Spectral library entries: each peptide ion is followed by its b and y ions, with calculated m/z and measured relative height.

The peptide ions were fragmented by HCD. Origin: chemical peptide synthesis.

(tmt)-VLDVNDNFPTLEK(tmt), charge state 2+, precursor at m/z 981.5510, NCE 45
* <329.239, 72.0> [b1]
* <376.276, 32.0> [y1]
* <442.323, 25.0> [b2]
* <505.318, 13.0> [y2]
* <557.350, 100.0> [b3]
* <618.402, 8.0> [y3]
* <656.418, 9.0> [b4]
* <719.450, 3.0> [y4]
* <770.461, 6.0> [b5]
* <816.503, 10.0> [y5]
* <885.488, 15.0> [b6]
* <963.571, 1.0> [y6]
* <999.531, 6.0> [b7]

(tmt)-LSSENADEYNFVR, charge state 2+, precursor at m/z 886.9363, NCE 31
* <175.119, 66.7> [y1]
* <343.254, 66.7> [b1]
* <430.286, 33.3> [b2]
* <517.318, 11.1> [b3]
* <646.361, 33.3> [b4]
* <698.362, 33.3> [y5]
* <760.404, 22.2> [b5]
* <827.405, 100.0> [y6]
* <831.441, 22.2> [b6]
* <946.468, 88.9> [b7]
* <1075.510, 55.6> [b8]
* <1127.512, 22.2> [y9]
* <1238.574, 11.1> [b9]
* <1343.586, 11.1> [y11]
* <1352.617, 22.2> [b10]
* <1430.618, 55.6> [y12]
* <1598.754, 11.1> [b12]

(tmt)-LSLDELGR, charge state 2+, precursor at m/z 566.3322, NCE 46
* <175.119, 67.0> [y1]
* <232.140, 16.0> [y2]
* <343.254, 32.0> [b1]
* <345.224, 42.0> [y3]
* <430.286, 39.0> [b2]
* <474.267, 65.0> [y4]
* <543.370, 17.0> [b3]
* <589.294, 8.0> [y5]
* <658.397, 100.0> [b4]
* <702.378, 5.0> [y6]
* <787.440, 27.0> [b5]
* <789.410, 15.0> [y7]

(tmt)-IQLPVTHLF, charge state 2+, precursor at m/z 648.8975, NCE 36
* <166.086, 2.0> [y1]
* <279.170, 4.0> [y2]
* <343.254, 8.0> [b1]
* <416.229, 7.0> [y3]
* <471.313, 28.0> [b2]
* <509.816, 16.0> [b7^2]
* <517.277, 3.0> [y4]
* <566.358, 2.0> [b8^2]
* <584.397, 83.0> [b3]
* <681.450, 9.0> [b4]
* <713.398, 2.0> [y6]
* <780.518, 54.0> [b5]
* <826.482, 1.0> [y7]
* <881.566, 100.0> [b6]
* <1018.625, 3.0> [b7]

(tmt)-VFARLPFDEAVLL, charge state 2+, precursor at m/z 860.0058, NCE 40
* <132.102, 4.0> [y1]
* <245.186, 13.0> [y2]
* <329.239, 21.0> [b1]
* <476.307, 10.0> [b2]
* <530.829, 3.0> [b7^2]
* <547.344, 8.0> [b3]
* <588.342, 100.0> [b8^2]
* <652.864, 64.0> [b9^2]
* <688.382, 37.0> [b10^2]
* <703.445, 9.0> [b4]
* <737.916, 11.0> [b11^2]
* <816.529, 2.0> [b5]
* <1060.651, 1.0> [b7]
* <1175.677, 18.0> [b8]
* <1304.720, 10.0> [b9]
* <1375.757, 7.0> [b10]
* <1390.773, 3.0> [y12]
* <1474.826, 1.0> [b11]

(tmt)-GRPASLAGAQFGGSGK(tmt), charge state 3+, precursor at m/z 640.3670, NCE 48
* <222.150, 12.0> [b2^2]
* <287.192, 14.0> [b1]
* <289.179, 7.0> [y4^2]
* <349.711, 35.0> [b5^2]
* <376.276, 100.0> [y1]
* <406.253, 31.0> [b6^2]
* <433.297, 83.0> [y2]
* <441.772, 44.0> [b7^2]
* <443.293, 40.0> [b2]
* <470.282, 75.0> [b8^2]
* <505.801, 31.0> [b9^2]
* <520.329, 47.0> [y3]
* <569.830, 17.0> [b10^2]
* <577.351, 52.0> [y4]
* <698.415, 17.0> [b5]
* <781.441, 32.0> [y6]
* <882.536, 9.0> [b7]
* <939.557, 22.0> [b8]
* <1010.594, 11.0> [b9]

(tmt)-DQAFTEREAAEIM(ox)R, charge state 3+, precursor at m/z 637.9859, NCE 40
* <175.119, 100.0> [y1]
* <322.154, 1.0> [y2]
* <345.197, 56.0> [b1]
* <435.238, 5.0> [y3]
* <473.256, 40.0> [b2]
* <496.253, 2.0> [y8^2]
* <539.280, 14.0> [b7^2]
* <544.293, 65.0> [b3]
* <564.281, 2.0> [y4]
* <603.801, 11.0> [b8^2]
* <635.318, 3.0> [y5]
* <639.320, 14.0> [b9^2]
* <674.838, 25.0> [b10^2]
* <691.361, 29.0> [b4]
* <706.355, 2.0> [y6]
* <739.360, 67.0> [b11^2]
* <792.409, 13.0> [b5]
* <795.902, 10.0> [b12^2]
* <835.398, 1.0> [y7]
* <869.419, 1.0> [b13^2]
* <921.452, 8.0> [b6]
* <1348.669, 1.0> [b10]
* <1477.712, 2.0> [b11]

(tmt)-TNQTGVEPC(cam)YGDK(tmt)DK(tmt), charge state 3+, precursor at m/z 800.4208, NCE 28
* <331.218, 9.0> [b1]
* <376.276, 48.0> [y1]
* <424.784, 95.0> [y3^2]
* <445.261, 8.0> [b2]
* <482.297, 6.0> [y4^2]
* <491.303, 6.0> [y2]
* <510.808, 10.0> [y5^2]
* <573.319, 13.0> [b3]
* <592.340, 10.0> [y6^2]
* <674.367, 11.0> [b4]
* <720.881, 100.0> [y8^2]
* <731.389, 13.0> [b5]
* <785.403, 19.0> [y9^2]
* <830.457, 18.0> [b6]
* <848.561, 8.0> [y3]
* <863.448, 15.0> [y11^2]
* <913.972, 13.0> [y12^2]
* <954.980, 3.0> [b13^2]
* <959.500, 46.0> [b7]
* <978.001, 6.0> [y13^2]
* <1012.493, 27.0> [b14^2]
* <1020.609, 9.0> [y5]
* <1035.022, 6.0> [y14^2]
* <1440.756, 5.0> [y8]
* <1551.695, 6.0> [b12]

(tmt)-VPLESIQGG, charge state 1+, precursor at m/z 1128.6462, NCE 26
* <261.119, 3.0> [y3]
* <329.239, 63.0> [b1]
* <426.291, 3.0> [b2]
* <461.235, 2.0> [y5]
* <539.375, 14.0> [b3]
* <590.278, 2.0> [y6]
* <668.418, 38.0> [b4]
* <755.450, 39.0> [b5]
* <800.415, 100.0> [y8]
* <868.534, 55.0> [b6]
* <996.593, 57.0> [b7]
* <1053.614, 15.0> [b8]

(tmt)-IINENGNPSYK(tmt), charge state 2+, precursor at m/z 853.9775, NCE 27
* <343.254, 93.0> [b1]
* <376.276, 60.0> [y1]
* <456.338, 61.0> [b2]
* <539.339, 18.0> [y2]
* <570.381, 23.0> [b3]
* <626.371, 6.0> [y3]
* <682.854, 4.0> [y10^2]
* <699.424, 28.0> [b4]
* <723.424, 100.0> [y4]
* <813.467, 28.0> [b5]
* <837.467, 10.0> [y5]
* <870.488, 14.0> [b6]
* <894.488, 21.0> [y6]
* <984.531, 63.0> [b7]
* <1008.531, 28.0> [y7]
* <1137.574, 16.0> [y8]
* <1168.616, 8.0> [b9]
* <1251.617, 35.0> [y9]
* <1331.679, 9.0> [b10]
* <1364.701, 36.0> [y10]

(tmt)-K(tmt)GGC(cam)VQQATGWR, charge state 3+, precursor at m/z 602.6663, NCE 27
* <175.119, 78.0> [y1]
* <294.218, 18.0> [b1^2]
* <322.728, 8.0> [b2^2]
* <351.239, 13.0> [b3^2]
* <418.220, 18.0> [y3]
* <431.254, 47.0> [b4^2]
* <480.789, 66.0> [b5^2]
* <519.267, 26.0> [y4]
* <544.818, 100.0> [b6^2]
* <590.305, 47.0> [y5]
* <608.847, 93.0> [b7^2]
* <644.366, 79.0> [b8^2]
* <694.890, 70.0> [b9^2]
* <718.363, 37.0> [y6]
* <723.400, 72.0> [b10^2]
* <816.440, 25.0> [b11^2]
* <846.422, 35.0> [y7]
* <945.490, 13.0> [y8]

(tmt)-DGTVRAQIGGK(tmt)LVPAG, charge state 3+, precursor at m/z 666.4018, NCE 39
* <147.076, 4.0> [y2]
* <244.129, 100.0> [y3]
* <343.198, 7.0> [y4]
* <345.197, 72.0> [b1]
* <379.722, 16.0> [b5^2]
* <402.219, 5.0> [b2]
* <479.269, 6.0> [b7^2]
* <503.266, 28.0> [b3]
* <535.811, 5.0> [b8^2]
* <564.322, 3.0> [b9^2]
* <602.335, 26.0> [b4]
* <771.462, 22.0> [b11^2]
* <798.493, 10.0> [y14^2]
* <827.004, 13.0> [y15^2]
* <828.004, 13.0> [b12^2]
* <877.538, 8.0> [b13^2]
* <927.582, 8.0> [y8]
* <1184.658, 5.0> [b10]

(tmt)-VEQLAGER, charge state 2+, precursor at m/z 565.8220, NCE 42
* <175.119, 100.0> [y1]
* <304.162, 3.0> [y2]
* <329.239, 18.0> [b1]
* <361.183, 5.0> [y3]
* <432.220, 8.0> [y4]
* <458.281, 24.0> [b2]
* <545.304, 7.0> [y5]
* <586.340, 46.0> [b3]
* <673.363, 12.0> [y6]
* <699.424, 21.0> [b4]
* <770.461, 9.0> [b5]
* <802.405, 13.0> [y7]
* <827.482, 8.0> [b6]